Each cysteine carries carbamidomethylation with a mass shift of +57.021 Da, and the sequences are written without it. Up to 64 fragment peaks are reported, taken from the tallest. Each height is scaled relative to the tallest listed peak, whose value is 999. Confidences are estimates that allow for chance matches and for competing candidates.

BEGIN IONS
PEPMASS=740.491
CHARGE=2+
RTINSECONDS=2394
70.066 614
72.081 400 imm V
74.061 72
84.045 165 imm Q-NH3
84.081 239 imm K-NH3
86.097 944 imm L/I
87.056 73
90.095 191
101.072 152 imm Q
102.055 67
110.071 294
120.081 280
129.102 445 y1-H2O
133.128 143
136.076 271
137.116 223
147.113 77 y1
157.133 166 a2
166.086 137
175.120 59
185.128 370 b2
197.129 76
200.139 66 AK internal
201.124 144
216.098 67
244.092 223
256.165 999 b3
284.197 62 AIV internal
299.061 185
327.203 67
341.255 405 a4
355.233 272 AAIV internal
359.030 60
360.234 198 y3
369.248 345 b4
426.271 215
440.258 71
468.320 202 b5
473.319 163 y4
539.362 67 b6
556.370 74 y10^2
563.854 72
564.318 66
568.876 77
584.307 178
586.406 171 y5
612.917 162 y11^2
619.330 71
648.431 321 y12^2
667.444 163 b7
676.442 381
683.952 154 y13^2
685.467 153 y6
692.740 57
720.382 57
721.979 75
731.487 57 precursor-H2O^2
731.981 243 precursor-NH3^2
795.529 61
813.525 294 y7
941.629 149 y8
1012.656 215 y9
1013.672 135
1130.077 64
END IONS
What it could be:
#1 LAAIVAKQVLLGRK (confidence 99%)
Molecular formula: C68H126N20O16
Calculated monoisotopic mass: 1478.9661 Da
Matched intensity: 62%
Cleavages seen: 12 of 13
Organism: Homo sapiens
Observed mass: 1478.967 Da
Stretches of unproven order: G12-R13

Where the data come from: The sample under study is from Homo sapiens. Conditions of this sample: strain: U2OS; material: cells; method: SILAC labelling, Q Exactive. Proteolysis: trypsin. Fragmentation mode: HCD.